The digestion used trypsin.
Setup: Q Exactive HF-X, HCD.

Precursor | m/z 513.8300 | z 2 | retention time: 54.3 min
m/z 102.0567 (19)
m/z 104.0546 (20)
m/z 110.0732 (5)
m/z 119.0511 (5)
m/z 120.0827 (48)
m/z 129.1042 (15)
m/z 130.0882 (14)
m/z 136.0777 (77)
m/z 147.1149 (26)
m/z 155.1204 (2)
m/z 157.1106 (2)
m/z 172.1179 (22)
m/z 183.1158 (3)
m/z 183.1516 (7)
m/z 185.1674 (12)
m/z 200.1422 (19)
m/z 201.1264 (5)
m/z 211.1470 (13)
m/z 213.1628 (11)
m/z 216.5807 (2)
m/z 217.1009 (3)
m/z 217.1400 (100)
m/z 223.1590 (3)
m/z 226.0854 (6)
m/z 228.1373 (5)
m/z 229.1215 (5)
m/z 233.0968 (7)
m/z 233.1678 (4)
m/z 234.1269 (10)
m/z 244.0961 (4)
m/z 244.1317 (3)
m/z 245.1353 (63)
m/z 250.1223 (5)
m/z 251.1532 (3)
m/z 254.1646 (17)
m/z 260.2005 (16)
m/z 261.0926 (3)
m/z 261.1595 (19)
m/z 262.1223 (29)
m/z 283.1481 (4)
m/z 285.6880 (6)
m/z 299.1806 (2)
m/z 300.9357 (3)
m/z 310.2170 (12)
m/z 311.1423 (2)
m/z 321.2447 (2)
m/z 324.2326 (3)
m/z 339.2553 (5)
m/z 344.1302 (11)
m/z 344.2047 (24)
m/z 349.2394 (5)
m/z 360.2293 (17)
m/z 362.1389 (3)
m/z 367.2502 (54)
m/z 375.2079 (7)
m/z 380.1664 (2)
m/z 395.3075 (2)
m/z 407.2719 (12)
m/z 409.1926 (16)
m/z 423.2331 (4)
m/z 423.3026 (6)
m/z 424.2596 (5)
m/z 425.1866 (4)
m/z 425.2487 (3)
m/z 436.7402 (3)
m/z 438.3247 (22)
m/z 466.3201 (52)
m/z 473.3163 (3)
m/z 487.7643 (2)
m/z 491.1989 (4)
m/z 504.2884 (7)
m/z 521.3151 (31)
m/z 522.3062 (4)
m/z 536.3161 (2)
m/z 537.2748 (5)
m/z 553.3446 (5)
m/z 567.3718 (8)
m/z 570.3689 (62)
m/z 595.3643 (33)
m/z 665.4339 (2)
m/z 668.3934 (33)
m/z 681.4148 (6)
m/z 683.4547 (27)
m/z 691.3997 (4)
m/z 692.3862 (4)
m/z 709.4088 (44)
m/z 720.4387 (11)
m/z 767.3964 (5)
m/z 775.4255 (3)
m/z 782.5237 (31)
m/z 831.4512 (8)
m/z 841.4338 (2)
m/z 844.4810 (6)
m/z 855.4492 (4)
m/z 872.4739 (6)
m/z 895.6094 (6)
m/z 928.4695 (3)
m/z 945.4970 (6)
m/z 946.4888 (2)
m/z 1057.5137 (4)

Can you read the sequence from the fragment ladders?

The 2+ precursor ion, m/z 513.8300, has neutral mass 1025.645 Da.

y ions in order from the C-terminus, measured from water plus a proton (19.018):
y1 147.1149: +128.0971 = K
y2 261.1595: +114.0446 = N
y3 360.2293: +99.0698 = V
y4 473.3163: +113.0870 = L/I
y5 570.3689: +97.0526 = P
y6 683.4547: +113.0858 = L/I
y7 782.5237: +99.0690 = V
y8 895.6094: +113.0857 = L/I
From the last y ion to the intact peptide (MH+): 131.04 = M

From a start of one proton (1.007), the b ions read from the N-terminal end:
b2 245.1353: +244.1280 = perhaps F + P, or L/I + M (order unknown)
b3 344.2047: +99.0694 = V

The spectrum matches MLVLPIVNK, whose calculated mass is 1025.631 Da. The mass differences alone cannot distinguish L from I.

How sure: 0.99
Peak identities:
217.1400 → a2
245.1353 → b2
570.3689 → y5
782.5237 → y7
683.4547 → y6
147.1149 → y1
344.2047 → b3
104.0546 → Imm-M
261.1595 → y2
360.2293 → y3
129.1042 → y1-H2O
130.0882 → y1-NH3
310.2170 → int(VLP)
895.6094 → y8
285.6880 → y5^2
423.3026 → int(LVLP)
424.2596 → int(PIVN)
553.3446 → y5-NH3
473.3163 → y4
244.1317 → y2-NH3
324.2326 → int(LPI)
Likely co-fragmented peptide: RPLVENYFNFIK/3 at m/z 513.96, with b2 254.1646, y2 260.2005, b3 367.2502, y3 407.2719, b4 466.3201, y4 521.3151, b5 595.3643, b6 709.4088, y6 831.4512, b7 872.4739, y7 945.4970